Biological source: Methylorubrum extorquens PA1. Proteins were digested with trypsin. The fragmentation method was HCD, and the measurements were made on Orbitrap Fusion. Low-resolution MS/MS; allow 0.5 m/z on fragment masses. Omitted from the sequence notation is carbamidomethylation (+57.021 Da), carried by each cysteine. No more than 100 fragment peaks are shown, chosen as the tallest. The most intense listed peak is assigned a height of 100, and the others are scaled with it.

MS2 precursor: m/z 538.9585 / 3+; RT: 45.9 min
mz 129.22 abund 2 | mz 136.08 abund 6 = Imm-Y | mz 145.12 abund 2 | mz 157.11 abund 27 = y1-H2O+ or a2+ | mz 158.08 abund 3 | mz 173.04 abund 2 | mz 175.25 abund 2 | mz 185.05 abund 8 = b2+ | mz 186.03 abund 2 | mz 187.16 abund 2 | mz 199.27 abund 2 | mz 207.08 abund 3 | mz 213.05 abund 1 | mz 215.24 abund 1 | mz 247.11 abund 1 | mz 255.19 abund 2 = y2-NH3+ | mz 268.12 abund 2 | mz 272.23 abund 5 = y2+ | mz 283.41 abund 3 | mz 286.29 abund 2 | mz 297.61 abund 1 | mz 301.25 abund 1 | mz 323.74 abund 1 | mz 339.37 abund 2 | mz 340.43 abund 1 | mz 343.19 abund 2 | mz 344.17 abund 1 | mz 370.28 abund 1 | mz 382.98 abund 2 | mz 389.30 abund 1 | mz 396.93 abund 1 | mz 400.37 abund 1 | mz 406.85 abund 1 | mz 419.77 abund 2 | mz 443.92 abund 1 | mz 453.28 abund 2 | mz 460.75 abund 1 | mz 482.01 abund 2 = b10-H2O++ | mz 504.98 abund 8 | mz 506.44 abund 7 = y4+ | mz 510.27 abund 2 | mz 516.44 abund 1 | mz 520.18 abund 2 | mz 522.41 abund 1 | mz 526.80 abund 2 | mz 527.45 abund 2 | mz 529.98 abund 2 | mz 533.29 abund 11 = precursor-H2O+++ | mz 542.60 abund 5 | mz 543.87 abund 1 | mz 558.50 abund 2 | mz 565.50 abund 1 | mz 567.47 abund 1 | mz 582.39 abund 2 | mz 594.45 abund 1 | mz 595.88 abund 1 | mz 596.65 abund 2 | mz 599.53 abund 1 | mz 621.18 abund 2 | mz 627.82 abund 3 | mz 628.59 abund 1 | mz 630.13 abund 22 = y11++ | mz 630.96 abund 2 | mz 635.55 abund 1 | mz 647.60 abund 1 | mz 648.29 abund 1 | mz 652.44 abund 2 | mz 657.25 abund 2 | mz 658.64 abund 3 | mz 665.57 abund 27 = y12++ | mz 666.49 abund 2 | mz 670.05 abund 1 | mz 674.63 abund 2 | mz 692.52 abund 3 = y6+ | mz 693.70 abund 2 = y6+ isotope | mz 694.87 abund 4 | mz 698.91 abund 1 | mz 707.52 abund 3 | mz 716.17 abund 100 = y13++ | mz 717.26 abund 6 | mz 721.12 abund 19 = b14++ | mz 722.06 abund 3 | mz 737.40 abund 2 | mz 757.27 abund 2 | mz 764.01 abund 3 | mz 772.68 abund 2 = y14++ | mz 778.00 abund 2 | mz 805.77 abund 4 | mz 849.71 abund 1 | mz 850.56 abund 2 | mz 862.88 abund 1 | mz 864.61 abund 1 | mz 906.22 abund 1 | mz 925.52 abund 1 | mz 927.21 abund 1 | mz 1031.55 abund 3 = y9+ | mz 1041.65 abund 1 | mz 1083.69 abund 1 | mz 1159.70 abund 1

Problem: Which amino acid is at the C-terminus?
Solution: R, arginine.

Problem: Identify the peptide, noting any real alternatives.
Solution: ALTAARPELGEYAPR (0.99)

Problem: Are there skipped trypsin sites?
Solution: No, none.

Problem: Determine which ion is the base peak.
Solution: The peak at m/z 716.17 is assigned to y13++, which represents the last 13 residues (TAARPELGEYAPR), charge 2+.